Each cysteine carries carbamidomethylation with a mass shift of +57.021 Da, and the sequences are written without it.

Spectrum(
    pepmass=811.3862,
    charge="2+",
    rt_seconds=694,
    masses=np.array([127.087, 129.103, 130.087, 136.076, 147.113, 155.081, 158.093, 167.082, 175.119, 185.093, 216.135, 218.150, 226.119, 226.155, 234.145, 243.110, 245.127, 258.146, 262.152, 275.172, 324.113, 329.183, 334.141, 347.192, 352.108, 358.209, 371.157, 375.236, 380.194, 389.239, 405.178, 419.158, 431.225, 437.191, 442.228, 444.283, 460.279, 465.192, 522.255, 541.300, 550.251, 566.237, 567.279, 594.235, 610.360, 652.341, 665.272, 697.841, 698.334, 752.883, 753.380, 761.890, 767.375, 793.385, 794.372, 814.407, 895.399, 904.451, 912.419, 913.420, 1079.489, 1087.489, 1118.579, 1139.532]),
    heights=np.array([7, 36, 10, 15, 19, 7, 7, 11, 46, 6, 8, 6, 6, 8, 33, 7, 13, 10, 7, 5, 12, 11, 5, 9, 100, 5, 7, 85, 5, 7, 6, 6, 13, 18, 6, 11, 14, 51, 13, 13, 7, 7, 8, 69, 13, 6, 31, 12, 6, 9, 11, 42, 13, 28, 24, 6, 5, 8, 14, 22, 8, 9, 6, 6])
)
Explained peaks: y1-H2O 129.103, y1-NH3 130.087, y1 147.113, y2-H2O 216.135, y2 234.145, y8 904.451, y10 1118.579
Proposed sequence: SSNQSTLNNSNQLSK 0.90
Elemental formula: C63H108N22O28
Monoisotopic mass: 1620.7703 Da
Mass error: -7.7 ppm
Matched intensity: 12%
Backbone bonds with an ion: 4 of 14
Stretches of unproven order: S1-S5, T6-L7, N8-L13

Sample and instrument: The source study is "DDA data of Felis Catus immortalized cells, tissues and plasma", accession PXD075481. The analysed material came from Felis catus. Conditions of this sample: material: brain tissue; health: healthy. enzyme=trypsin. Data were collected with HCD fragmentation on Q Exactive HF.